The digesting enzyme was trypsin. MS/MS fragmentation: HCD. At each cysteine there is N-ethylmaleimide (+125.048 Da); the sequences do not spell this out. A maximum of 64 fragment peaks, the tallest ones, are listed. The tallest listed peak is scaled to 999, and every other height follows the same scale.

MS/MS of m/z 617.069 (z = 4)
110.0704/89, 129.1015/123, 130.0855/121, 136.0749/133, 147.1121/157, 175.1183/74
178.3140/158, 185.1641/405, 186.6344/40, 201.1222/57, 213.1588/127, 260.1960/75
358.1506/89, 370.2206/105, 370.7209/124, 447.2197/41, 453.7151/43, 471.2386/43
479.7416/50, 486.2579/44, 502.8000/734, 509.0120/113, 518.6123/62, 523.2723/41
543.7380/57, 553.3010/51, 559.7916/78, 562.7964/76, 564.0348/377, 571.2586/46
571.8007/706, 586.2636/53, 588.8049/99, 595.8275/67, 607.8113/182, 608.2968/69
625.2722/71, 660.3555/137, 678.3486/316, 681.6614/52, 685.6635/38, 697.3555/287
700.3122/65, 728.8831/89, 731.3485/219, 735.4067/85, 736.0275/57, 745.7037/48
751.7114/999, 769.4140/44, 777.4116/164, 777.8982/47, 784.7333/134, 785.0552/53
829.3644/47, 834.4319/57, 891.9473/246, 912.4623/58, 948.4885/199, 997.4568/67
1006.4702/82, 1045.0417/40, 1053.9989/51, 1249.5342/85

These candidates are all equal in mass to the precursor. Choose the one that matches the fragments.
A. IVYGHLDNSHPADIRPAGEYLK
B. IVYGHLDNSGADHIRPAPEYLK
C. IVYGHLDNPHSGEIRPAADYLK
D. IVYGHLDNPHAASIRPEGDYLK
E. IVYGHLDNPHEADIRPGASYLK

E, namely IVYGHLDNPHEADIRPGASYLK. Totals of matched b and y ions: 15 for A, 15 for B, 18 for C, 18 for D and 21 for E.

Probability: 99%
Peak identities:
  110.0704 immonium H
  129.1015 y1-H2O
  130.0855 y1-NH3
  136.0749 immonium Y
  147.1121 y1
  185.1641 a2
  213.1588 b2
  260.1960 y2
  358.1506 int. YGH
  471.2386 int. YGHL
  486.2579 y13^3
  502.8000 y9^2
  518.6123 y14^3
  564.0348 y20^4
  588.8049 y21^4
  595.8275 y11^2
  660.3555 y12^2
  678.3486 y18^3
  697.3555 y19^3
  728.8831 y13^2
  731.3485 b13^2
  735.4067 y7
  736.0275 b20^3
  751.7114 y20^3
  777.4116 y14^2
  784.7333 y21^3
  834.4319 y15^2
  891.9473 y16^2
  912.4623 b8
  948.4885 y17^2